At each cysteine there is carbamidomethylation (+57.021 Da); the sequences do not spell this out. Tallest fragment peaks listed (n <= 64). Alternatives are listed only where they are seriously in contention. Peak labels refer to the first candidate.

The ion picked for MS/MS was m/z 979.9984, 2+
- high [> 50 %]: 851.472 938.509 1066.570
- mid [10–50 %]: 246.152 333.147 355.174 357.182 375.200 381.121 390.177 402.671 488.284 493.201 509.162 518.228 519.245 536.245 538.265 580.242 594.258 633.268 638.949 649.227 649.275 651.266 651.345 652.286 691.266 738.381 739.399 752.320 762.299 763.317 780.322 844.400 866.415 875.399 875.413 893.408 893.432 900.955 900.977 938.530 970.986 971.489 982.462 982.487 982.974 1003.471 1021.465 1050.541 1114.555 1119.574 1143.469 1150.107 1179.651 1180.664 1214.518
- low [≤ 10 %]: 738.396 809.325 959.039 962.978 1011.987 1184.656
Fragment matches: 488.284 -> y4 | 651.345 -> y5 | 738.396 -> y6 | 851.472 -> y7 | 938.509 -> y8 | 1066.570 -> y9 | 1179.651 -> y10 | 844.400 -> y14 2+ | 900.977 -> y15 2+ | 536.245 -> b5 | 651.266 -> b6 | 780.322 -> b7 | 893.432 -> b8 | 1021.465 -> b9 | 633.268 -> b6-H2O | 762.299 -> b7-H2O | 875.413 -> b8-H2O | 1003.471 -> b9-H2O | 970.986 -> prec-H2O 2+ | 971.489 -> prec-NH3 2+ | 1180.664 -> y10 13C
Likeliest peptide: ASLTYDELQSLSYLEVK, confident
PTMs: none
Molecular formula: C88H139N19O31
Error: -3.2 ppm
Explained intensity: 47%
From protein: Oxygen-evolving enhancer protein 1, chloroplastic (PSBO, P46483)
Protein positions: 94-110
Order not shown by the fragments: A1-S2, T4-Y5, L14-K17

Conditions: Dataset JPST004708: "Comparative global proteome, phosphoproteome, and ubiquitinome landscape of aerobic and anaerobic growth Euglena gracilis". Material from Euglena gracilis was analysed. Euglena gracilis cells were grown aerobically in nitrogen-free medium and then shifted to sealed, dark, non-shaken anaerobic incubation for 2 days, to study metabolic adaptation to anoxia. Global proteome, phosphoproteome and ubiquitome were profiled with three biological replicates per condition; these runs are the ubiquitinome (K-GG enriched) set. Experimental condition: strain: NIES-48; material: cells; treatment: aerobic; medium: nitrogen-free modified Cramer-Myers medium pH 3.5; extract: K-epsilon-GG ubiquitin remnant peptide enrichment; method: timsTOF HT, 60 min gradient, DDA. Proteins were subjected to digestion with trypsin.